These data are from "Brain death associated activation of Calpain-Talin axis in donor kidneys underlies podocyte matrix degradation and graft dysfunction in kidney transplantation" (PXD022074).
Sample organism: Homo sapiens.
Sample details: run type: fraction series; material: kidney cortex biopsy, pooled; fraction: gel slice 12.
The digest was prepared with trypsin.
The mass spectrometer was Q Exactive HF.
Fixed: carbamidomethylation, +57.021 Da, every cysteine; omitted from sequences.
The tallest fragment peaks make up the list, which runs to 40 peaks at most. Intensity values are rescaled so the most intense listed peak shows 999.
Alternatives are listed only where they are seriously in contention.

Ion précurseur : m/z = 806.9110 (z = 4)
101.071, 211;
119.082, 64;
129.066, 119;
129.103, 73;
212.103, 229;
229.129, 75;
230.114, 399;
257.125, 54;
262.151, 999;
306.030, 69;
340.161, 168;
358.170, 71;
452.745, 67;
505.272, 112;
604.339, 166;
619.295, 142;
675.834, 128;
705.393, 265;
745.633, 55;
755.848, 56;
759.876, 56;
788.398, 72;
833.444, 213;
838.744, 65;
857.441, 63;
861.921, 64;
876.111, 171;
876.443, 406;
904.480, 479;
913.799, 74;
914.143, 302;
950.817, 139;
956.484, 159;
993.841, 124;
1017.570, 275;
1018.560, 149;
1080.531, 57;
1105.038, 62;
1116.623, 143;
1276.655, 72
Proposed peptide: GATQQILDEAERSLHDALCVLAQTVKDSR (99%)
Modified residues: only the fixed ones; Matched intensity: 75%; Bonds covered: 16 of 28; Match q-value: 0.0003; Source protein: T-complex protein 1 subunit beta (CCT2, P78371); Position in protein: 377-405; Measured neutral mass: 3223.615 Da
Fragment matches: 262.151 (y2), 904.480 (y8), 876.443 (y23 3+ 13C), 230.114 (b3), 1017.570 (y9), 705.393 (y6), 212.103 (b3-H2O), 833.444 (y7), 101.071 (a2), 876.111 (y23 3+), 340.161 (b4-H2O), 604.339 (y5), 956.484 (b9), 1116.623 (y10), 129.066 (b2), 505.272 (y4), 229.129 (int(QQ-CO)), 913.799 (y24 3+), 788.398 (y14 2+), 1276.655 (y11), 358.170 (b4), 452.745 (y8 2+), 257.125 (int(QQ))